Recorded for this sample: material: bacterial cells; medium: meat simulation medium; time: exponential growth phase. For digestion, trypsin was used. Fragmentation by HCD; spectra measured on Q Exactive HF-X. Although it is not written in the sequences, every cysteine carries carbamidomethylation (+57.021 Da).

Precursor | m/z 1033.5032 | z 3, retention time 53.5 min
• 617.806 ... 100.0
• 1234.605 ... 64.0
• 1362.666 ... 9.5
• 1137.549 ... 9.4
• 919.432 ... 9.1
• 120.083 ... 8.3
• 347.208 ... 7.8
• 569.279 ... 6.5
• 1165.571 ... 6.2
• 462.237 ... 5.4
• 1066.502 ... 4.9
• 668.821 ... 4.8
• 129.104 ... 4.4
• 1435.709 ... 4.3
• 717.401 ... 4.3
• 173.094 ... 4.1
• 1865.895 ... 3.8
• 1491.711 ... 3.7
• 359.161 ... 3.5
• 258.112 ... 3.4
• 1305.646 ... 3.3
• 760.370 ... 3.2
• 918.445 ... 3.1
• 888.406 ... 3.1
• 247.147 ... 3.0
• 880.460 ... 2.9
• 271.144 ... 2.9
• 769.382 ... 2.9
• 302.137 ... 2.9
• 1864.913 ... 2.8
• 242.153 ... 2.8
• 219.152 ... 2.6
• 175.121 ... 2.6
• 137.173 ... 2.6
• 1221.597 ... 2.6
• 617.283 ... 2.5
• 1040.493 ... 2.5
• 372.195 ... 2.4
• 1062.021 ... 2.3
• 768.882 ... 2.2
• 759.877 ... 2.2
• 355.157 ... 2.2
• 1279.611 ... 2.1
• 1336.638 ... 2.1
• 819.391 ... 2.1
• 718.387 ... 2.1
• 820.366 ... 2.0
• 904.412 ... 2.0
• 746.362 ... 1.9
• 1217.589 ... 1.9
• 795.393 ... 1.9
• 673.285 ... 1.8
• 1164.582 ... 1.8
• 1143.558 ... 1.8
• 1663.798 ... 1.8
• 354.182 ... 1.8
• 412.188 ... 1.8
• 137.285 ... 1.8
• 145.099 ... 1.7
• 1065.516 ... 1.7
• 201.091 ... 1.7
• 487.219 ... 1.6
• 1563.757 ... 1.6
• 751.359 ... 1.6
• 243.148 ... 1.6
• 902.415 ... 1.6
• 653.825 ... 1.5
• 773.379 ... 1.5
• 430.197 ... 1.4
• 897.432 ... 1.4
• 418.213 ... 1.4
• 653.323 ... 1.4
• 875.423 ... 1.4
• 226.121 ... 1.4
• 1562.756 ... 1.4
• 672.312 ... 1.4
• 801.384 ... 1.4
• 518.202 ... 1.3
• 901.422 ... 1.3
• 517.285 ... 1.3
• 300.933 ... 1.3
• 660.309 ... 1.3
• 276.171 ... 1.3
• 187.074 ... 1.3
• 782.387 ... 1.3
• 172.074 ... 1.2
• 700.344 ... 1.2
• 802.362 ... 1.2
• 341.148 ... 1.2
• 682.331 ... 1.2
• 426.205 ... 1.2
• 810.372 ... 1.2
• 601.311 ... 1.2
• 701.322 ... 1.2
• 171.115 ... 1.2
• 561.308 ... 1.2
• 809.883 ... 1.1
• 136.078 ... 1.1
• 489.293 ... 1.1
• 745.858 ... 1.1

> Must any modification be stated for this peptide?
Yes. To be listed: deamidation on N4.

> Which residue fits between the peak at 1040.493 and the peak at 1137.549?
For a gap of 97.056, the match is proline (P), with residue mass 97.053.

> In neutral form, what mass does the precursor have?
It comes to 3097.488 Da, via (m/z − 1.00728) × 3.

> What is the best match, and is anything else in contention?
KNEN[Deamidated]GEFVFVNGVTAEGAPPCYVGVDATR (0.98)

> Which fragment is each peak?
y1 (175.121), y2 (276.171), y3 (347.208), y4 (462.237), y5 (561.308), y7 (717.401), y8 (880.460), y9 (1040.493), y10 (1137.549), y10++ (569.279), y11 (1234.605), y11++ (617.806), y12 (1305.646), y12++ (653.323), y13 (1362.666), y14 (1491.711), y14++ (746.362), y15 (1562.756), y16 (1663.798), b2 (243.148), b3 (372.195), b4 (487.219), b6 (673.285), b7 (820.366), b8 (919.432), b9 (1066.502), b10 (1165.571), b11 (1279.611), b12 (1336.638), b12++ (668.821), b13 (1435.709), b14++ (768.882), b17++ (897.432), b18 (1864.913), y11-NH3 (1217.589), b2-NH3 (226.121), b3-H2O (354.182), b8-H2O (901.422), b12-NH3++ (660.309), b14-H2O++ (759.877), b14-NH3++ (760.370), b15-H2O++ (795.393), internal TA-CO (145.099), internal NG (172.074), internal TA (173.094), internal GE (187.074), internal AE (201.091), internal FV-CO (219.152), internal FV (247.147), internal AEG (258.112), internal VNG (271.144), internal TAE (302.137), internal TAEG (359.161), internal FVNG (418.213), internal PPCYV (617.283), imm(F) (120.083), imm(Y) (136.078), y12++ iso1 (653.825), b14++ iso1 (769.382), y15 iso1 (1563.757)

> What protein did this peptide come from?
6-phosphogluconolactonase (CKN69_05660, A0A7Z8G5H1, Carnobacterium divergens), residues 71 to 99.

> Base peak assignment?
That's y11++ at m/z 617.806, in other words the last 11 residues (PPCYVGVDATR), charge 2+.

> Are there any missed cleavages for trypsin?
The count is 1, after K1.